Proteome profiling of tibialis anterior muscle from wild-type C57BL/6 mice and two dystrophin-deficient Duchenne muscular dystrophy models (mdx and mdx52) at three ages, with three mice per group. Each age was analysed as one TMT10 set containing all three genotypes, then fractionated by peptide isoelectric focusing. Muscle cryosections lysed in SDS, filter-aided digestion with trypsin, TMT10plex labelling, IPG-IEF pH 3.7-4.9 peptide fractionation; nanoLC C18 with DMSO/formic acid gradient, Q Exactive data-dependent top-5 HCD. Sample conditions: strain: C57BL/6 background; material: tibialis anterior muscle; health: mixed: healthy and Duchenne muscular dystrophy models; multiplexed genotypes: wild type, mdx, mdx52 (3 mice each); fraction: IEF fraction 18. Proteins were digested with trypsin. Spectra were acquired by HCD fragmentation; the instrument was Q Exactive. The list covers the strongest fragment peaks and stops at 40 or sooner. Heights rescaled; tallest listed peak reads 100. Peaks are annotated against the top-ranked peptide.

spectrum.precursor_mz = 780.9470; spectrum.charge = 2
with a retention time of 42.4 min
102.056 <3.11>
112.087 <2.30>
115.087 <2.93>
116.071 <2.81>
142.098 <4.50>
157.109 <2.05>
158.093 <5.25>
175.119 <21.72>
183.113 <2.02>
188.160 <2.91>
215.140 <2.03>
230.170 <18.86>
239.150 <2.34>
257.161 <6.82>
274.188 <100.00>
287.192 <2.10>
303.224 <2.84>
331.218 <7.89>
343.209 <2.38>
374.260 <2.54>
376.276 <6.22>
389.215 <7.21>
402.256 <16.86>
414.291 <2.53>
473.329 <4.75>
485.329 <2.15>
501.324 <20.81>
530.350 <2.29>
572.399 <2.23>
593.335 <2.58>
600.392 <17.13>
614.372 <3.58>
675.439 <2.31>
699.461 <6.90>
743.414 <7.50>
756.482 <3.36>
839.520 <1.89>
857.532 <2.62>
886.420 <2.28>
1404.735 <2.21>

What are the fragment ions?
{"112.087": "Imm-R-NH3", "157.109": "y1-H2O", "158.093": "y1-NH3", "175.119": "y1", "230.170": "tag ion", "257.161": "y2-NH3", "274.188": "y2", "303.224": "a1", "331.218": "b1", "374.260": "a2", "389.215": "y3", "402.256": "b2", "473.329": "a3", "501.324": "b3", "572.399": "a4", "600.392": "b4", "699.461": "b5", "756.482": "b6", "839.520": "b7-H2O", "857.532": "b7"}

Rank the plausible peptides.
[TMT6plex]-TAVVVGTVTDDVR (firm)

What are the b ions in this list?
b1, b2, b3, b4, b5, b6 and b7.